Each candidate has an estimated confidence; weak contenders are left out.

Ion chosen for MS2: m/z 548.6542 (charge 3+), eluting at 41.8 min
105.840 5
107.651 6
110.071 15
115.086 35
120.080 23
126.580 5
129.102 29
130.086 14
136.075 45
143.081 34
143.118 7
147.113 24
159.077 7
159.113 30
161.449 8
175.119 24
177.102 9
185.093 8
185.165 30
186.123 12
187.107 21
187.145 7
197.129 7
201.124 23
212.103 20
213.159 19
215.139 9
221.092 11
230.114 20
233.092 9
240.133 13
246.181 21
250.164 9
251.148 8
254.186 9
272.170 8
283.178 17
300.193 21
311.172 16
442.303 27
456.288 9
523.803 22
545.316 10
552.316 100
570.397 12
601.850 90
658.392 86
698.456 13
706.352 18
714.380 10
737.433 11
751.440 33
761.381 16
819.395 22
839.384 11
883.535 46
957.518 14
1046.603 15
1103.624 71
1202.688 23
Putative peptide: AASVLVGYGQQKPVVK (0.99)
PTMs: none | Formula: C75H126N20O21 | Calculated mass: 1642.9406 Da | Share of listed intensity explained: 73% | Bond coverage: 12 of 15 | Protein match: Uncharacterized protein (TGME49_299250, A0A125YUL4) | Location: 552-567 | Measured neutral mass: 1642.941 Da | Stretches of unproven order: G9-Q10, P13-V14
Assigned peaks:
105.840 5 ?
107.651 6 ?
110.071 15 ?
115.086 35 a2
120.080 23 ?
126.580 5 ?
129.102 29 y1-H2O
130.086 14 y1-NH3
136.075 45 Imm-Y
143.081 34 b2
143.118 7 ?
147.113 24 y1
159.077 7 internal AS
159.113 30 internal SV-CO
161.449 8 ?
175.119 24 ?
177.102 9 ?
185.093 8 ?
185.165 30 internal VL-CO
186.123 12 ?
187.107 21 internal SV
187.145 7 ?
197.129 7 internal PV
201.124 23 ?
212.103 20 b3-H2O
213.159 19 internal VL
215.139 9 ?
221.092 11 internal GY
230.114 20 b3
233.092 9 ?
240.133 13 ?
246.181 21 y2
250.164 9 ?
251.148 8 ?
254.186 9 ?
272.170 8 ?
283.178 17 ?
300.193 21 internal SVL
311.172 16 b4-H2O
442.303 27 y4
456.288 9 ?
523.803 22 y9^2+
545.316 10 ?
552.316 100 y10^2+
570.397 12 y5
601.850 90 y11^2+
658.392 86 y12^2+
698.456 13 y6
706.352 18 ?
714.380 10 ?
737.433 11 ?
751.440 33 y14^2+
761.381 16 ?
819.395 22 ?
839.384 11 ?
883.535 46 y8
957.518 14 ?
1046.603 15 y9
1103.624 71 y10
1202.688 23 y11

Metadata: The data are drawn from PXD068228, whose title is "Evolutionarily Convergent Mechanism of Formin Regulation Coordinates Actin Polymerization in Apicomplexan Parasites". Biological source: Toxoplasma gondii ME49. Sample details: strain: ME49; extract: in-gel tryptic digest. The peptides come from proteins digested with trypsin. The experiment used Orbitrap Eclipse as its mass spectrometer.